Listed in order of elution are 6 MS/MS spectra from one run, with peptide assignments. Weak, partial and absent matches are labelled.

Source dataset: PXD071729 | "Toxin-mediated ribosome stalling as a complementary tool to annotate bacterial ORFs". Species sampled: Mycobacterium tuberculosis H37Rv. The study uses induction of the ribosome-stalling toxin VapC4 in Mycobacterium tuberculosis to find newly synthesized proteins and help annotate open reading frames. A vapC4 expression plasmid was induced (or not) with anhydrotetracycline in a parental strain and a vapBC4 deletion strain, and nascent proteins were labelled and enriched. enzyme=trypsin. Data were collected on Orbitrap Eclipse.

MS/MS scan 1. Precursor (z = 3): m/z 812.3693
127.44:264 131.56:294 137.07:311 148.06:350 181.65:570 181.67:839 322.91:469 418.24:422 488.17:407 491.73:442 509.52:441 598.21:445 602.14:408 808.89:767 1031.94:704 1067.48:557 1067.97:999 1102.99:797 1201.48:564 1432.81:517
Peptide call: AGTAADDTDNRQGGQQDAKTEER at M+1 (confidence 0.60)
What each peak is:
127.44 264 n/a
131.56 294 n/a
137.07 311 n/a
148.06 350 n/a
181.65 570 n/a
181.67 839 n/a
322.91 469 n/a
418.24 422 n/a
488.17 407 n/a
491.73 442 n/a
509.52 441 n/a
598.21 445 n/a
602.14 408 n/a
808.89 767 y14^2+
1031.94 704 y18^2+
1067.48 557 y19^2+
1067.97 999 y19^2+ M+1
1102.99 797 y20^2+
1201.48 564 n/a
1432.81 517 n/a

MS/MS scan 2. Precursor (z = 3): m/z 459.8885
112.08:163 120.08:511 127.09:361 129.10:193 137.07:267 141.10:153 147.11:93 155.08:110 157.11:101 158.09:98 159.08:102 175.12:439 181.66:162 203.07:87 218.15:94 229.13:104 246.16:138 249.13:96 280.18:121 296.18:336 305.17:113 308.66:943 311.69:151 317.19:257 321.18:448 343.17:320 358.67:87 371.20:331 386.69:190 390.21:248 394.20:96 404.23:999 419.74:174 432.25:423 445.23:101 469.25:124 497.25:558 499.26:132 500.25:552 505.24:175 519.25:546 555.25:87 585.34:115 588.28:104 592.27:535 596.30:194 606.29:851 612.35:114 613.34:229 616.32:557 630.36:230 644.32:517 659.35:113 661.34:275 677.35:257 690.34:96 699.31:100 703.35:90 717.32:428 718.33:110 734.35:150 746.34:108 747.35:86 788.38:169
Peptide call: GERPGFQSDSAAR (confidence 0.99)
Chemical formula: C56H88N20O21 | Cleavages seen: 10 of 12 | Source protein: Conserved protein (Rv2237A, I6XDU8) | Location: 17-29 | Residues whose order the peaks leave open: G1-E2, P4-G5
What each peak is:
112.08 163 n/a
120.08 511 imm(F)
127.09 361 int PG-CO
129.10 193 n/a
137.07 267 n/a
141.10 153 n/a
147.11 93 n/a
155.08 110 int PG
157.11 101 y1-H2O
158.09 98 y1-NH3
159.08 102 a2
175.12 439 y1
181.66 162 n/a
203.07 87 int SD
218.15 94 n/a
229.13 104 y2-NH3
246.16 138 y2
249.13 96 b5^2+
280.18 121 n/a
296.18 336 n/a
305.17 113 n/a
308.66 943 n/a
311.69 151 n/a
317.19 257 y3
321.18 448 n/a
343.17 320 b3
358.67 87 y7-H2O^2+
371.20 331 n/a
386.69 190 b7^2+
390.21 248 n/a
394.20 96 n/a
404.23 999 y4
419.74 174 n/a
432.25 423 n/a
445.23 101 n/a
469.25 124 a5
497.25 558 b5
499.26 132 n/a
500.25 552 n/a
505.24 175 n/a
519.25 546 y5
555.25 87 n/a
585.34 115 n/a
588.28 104 y6-H2O
592.27 535 n/a
596.30 194 y11^2+
606.29 851 y6
612.35 114 n/a
613.34 229 n/a
616.32 557 a6
630.36 230 n/a
644.32 517 b6
659.35 113 n/a
661.34 275 n/a
677.35 257 n/a
690.34 96 n/a
699.31 100 n/a
703.35 90 n/a
717.32 428 y7-NH3
718.33 110 n/a
734.35 150 y7
746.34 108 n/a
747.35 86 n/a
788.38 169 n/a

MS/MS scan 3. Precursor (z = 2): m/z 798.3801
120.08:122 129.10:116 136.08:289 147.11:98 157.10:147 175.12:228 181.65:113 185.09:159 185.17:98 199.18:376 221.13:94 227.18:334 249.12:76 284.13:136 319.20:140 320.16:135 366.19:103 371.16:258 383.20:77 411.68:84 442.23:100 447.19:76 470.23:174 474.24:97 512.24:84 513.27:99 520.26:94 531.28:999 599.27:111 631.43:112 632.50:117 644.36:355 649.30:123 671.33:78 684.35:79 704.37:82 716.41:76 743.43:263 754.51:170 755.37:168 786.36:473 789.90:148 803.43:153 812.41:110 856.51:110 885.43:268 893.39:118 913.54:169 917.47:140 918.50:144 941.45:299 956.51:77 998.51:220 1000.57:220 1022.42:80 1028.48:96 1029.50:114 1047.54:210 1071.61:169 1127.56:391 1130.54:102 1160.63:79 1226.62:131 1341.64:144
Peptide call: VGYFTSPGSMVSAVGH (confidence 0.75)
What each peak is:
120.08 122 imm(F)
129.10 116 a2
136.08 289 imm(Y)
147.11 98 n/a
157.10 147 b2
175.12 228 n/a
181.65 113 n/a
185.09 159 n/a
185.17 98 n/a
199.18 376 n/a
221.13 94 n/a
227.18 334 n/a
249.12 76 n/a
284.13 136 n/a
319.20 140 n/a
320.16 135 b3
366.19 103 n/a
371.16 258 n/a
383.20 77 y4
411.68 84 n/a
442.23 100 n/a
447.19 76 n/a
470.23 174 y5
474.24 97 n/a
512.24 84 n/a
513.27 99 n/a
520.26 94 n/a
531.28 999 n/a
599.27 111 n/a
631.43 112 n/a
632.50 117 n/a
644.36 355 n/a
649.30 123 n/a
671.33 78 n/a
684.35 79 n/a
704.37 82 n/a
716.41 76 n/a
743.43 263 n/a
754.51 170 n/a
755.37 168 n/a
786.36 473 n/a
789.90 148 n/a
803.43 153 n/a
812.41 110 n/a
856.51 110 n/a
885.43 268 n/a
893.39 118 n/a
913.54 169 n/a
917.47 140 n/a
918.50 144 n/a
941.45 299 y10
956.51 77 n/a
998.51 220 n/a
1000.57 220 n/a
1022.42 80 n/a
1028.48 96 y11
1029.50 114 n/a
1047.54 210 n/a
1071.61 169 n/a
1127.56 391 n/a
1130.54 102 n/a
1160.63 79 n/a
1226.62 131 n/a
1341.64 144 n/a

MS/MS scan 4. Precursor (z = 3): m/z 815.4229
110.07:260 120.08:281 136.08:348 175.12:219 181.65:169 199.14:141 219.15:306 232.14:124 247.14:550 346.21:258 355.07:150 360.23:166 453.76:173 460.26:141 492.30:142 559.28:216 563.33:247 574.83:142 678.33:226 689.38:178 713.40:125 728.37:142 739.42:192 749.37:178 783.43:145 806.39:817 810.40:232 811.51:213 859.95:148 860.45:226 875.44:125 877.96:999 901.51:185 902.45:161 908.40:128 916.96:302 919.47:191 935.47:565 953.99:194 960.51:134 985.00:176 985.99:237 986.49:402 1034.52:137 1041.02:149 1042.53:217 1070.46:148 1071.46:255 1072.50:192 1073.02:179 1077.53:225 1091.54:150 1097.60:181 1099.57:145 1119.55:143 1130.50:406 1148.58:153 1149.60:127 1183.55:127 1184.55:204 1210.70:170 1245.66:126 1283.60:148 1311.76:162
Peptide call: FVLIGTM[+15.9949]N[+0.9840]PEEGELRPQLLDR (confidence 0.25); or FVLIGTM[+15.9949]NPEEGELRPQ[+0.9840]LLDR (confidence 0.10)
The site of the modification is ambiguous.
What each peak is, taking the likeliest candidate:
110.07 260 n/a
120.08 281 imm(F)
136.08 348 n/a
175.12 219 y1
181.65 169 n/a
199.14 141 n/a
219.15 306 a2
232.14 124 n/a
247.14 550 b2
346.21 258 n/a
355.07 150 n/a
360.23 166 b3
453.76 173 n/a
460.26 141 n/a
492.30 142 n/a
559.28 216 n/a
563.33 247 n/a
574.83 142 n/a
678.33 226 n/a
689.38 178 n/a
713.40 125 n/a
728.37 142 n/a
739.42 192 n/a
749.37 178 n/a
783.43 145 n/a
806.39 817 n/a
810.40 232 n/a
811.51 213 n/a
859.95 148 n/a
860.45 226 n/a
875.44 125 b8-H2O
877.96 999 n/a
901.51 185 n/a
902.45 161 n/a
908.40 128 n/a
916.96 302 n/a
919.47 191 n/a
935.47 565 n/a
953.99 194 n/a
960.51 134 n/a
985.00 176 n/a
985.99 237 n/a
986.49 402 y17^2+
1034.52 137 y18-NH3^2+
1041.02 149 n/a
1042.53 217 n/a
1070.46 148 n/a
1071.46 255 n/a
1072.50 192 n/a
1073.02 179 n/a
1077.53 225 n/a
1091.54 150 n/a
1097.60 181 n/a
1099.57 145 y19^2+
1119.55 143 b10
1130.50 406 n/a
1148.58 153 n/a
1149.60 127 n/a
1183.55 127 n/a
1184.55 204 n/a
1210.70 170 n/a
1245.66 126 n/a
1283.60 148 n/a
1311.76 162 n/a

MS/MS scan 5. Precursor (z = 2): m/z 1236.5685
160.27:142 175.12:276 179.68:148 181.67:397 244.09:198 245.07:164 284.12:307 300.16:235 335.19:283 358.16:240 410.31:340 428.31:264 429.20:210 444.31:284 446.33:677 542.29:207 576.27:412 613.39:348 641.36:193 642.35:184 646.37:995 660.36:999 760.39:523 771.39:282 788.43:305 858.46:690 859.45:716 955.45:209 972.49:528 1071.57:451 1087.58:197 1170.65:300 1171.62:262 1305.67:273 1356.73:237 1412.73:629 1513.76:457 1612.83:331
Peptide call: AGDTFDPDAFEAFLDAQPDLSTK at M+1 (confidence 0.90)
Chemical formula: C110H159N25O40 | Cleavages seen: 5 of 22 | Source protein: Medium/long-chain-fatty-acid--CoA ligase FadD17 (fadD1, P72007) | Location: 452-474 | Residues whose order the peaks leave open: A1-D3, T4-E11, A12-D15, A16-Q17, P18-L20, S21-K23
What each peak is:
160.27 142 n/a
175.12 276 n/a
179.68 148 n/a
181.67 397 n/a
244.09 198 b3
245.07 164 n/a
284.12 307 int PDA
300.16 235 int LDA
335.19 283 y3
358.16 240 n/a
410.31 340 n/a
428.31 264 n/a
429.20 210 n/a
444.31 284 n/a
446.33 677 n/a
542.29 207 n/a
576.27 412 n/a
613.39 348 n/a
641.36 193 n/a
642.35 184 n/a
646.37 995 n/a
660.36 999 y6
760.39 523 n/a
771.39 282 y7-NH3
788.43 305 n/a
858.46 690 n/a
859.45 716 y8
955.45 209 n/a
972.49 528 n/a
1071.57 451 n/a
1087.58 197 n/a
1170.65 300 n/a
1171.62 262 n/a
1305.67 273 y12
1356.73 237 n/a
1412.73 629 n/a
1513.76 457 n/a
1612.83 331 n/a

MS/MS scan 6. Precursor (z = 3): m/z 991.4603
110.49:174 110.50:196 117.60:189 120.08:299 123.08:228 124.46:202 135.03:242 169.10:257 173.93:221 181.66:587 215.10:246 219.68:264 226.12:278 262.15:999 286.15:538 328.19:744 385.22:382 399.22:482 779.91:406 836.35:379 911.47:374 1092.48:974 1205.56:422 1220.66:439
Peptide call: VWVWSPTNPGASDPAAMIGQAAEAMGN[+0.9840]SR (confidence 0.60)
What each peak is:
110.49 174 n/a
110.50 196 n/a
117.60 189 n/a
120.08 299 n/a
123.08 228 n/a
124.46 202 n/a
135.03 242 n/a
169.10 257 n/a
173.93 221 n/a
181.66 587 n/a
215.10 246 n/a
219.68 264 n/a
226.12 278 int PGA
262.15 999 y2
286.15 538 b2
328.19 744 n/a
385.22 382 b3
399.22 482 n/a
779.91 406 n/a
836.35 379 y8
911.47 374 n/a
1092.48 974 y11
1205.56 422 y12
1220.66 439 n/a